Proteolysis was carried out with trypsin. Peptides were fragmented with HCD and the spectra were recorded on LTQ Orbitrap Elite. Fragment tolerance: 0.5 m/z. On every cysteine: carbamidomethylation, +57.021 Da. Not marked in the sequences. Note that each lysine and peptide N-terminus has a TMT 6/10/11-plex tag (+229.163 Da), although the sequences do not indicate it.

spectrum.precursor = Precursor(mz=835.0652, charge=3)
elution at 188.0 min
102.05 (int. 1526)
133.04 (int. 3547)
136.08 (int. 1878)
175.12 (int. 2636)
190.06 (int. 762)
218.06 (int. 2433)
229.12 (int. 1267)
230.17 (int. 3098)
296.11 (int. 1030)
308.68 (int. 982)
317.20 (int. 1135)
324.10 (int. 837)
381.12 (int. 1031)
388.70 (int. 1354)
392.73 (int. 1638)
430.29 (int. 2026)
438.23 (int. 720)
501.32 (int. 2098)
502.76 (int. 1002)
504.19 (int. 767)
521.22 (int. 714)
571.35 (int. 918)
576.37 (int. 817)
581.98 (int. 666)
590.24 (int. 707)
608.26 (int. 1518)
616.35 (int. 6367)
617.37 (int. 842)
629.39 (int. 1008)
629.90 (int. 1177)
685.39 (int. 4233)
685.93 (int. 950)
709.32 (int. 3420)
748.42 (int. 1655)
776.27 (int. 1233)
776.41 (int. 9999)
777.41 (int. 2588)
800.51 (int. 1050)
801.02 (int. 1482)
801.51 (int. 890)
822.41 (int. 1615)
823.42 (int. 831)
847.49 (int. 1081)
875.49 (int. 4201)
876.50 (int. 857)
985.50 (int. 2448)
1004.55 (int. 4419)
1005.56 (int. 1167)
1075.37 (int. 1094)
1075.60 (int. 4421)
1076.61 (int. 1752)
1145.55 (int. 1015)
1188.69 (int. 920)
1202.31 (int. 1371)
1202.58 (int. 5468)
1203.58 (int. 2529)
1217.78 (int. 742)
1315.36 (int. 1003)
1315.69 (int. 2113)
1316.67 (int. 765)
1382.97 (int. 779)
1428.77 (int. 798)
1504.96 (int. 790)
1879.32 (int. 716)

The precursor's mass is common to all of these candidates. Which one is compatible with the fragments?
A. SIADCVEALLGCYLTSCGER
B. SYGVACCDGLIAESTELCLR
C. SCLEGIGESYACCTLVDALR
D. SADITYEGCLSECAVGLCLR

A, that is, SIADCVEALLGCYLTSCGER.

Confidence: 99%
Fragment ions:
* 136.08 = imm. Y
* 175.12 = y1
* 308.68 = b4++
* 317.20 = b1
* 388.70 = b5++
* 430.29 = b2
* 438.23 = b6++
* 501.32 = b3
* 502.76 = b7++
* 504.19 = y4-NH3
* 521.22 = y4
* 590.24 = y5-H2O
* 608.26 = y5
* 616.35 = b4
* 617.37 = b4 isotope
* 709.32 = y6
* 748.42 = a5
* 776.41 = b5
* 777.41 = b5 isotope
* 822.41 = y7
* 823.42 = y7 isotope
* 847.49 = a6
* 875.49 = b6
* 876.50 = b6 isotope
* 985.50 = y8
* 1004.55 = b7
* 1005.56 = b7 isotope
* 1075.60 = b8
* 1076.61 = b8 isotope
* 1145.55 = y9
* 1188.69 = b9
* 1202.58 = y10
* 1203.58 = y10 isotope
* 1315.69 = y11
* 1316.67 = y11 isotope
* 1428.77 = y12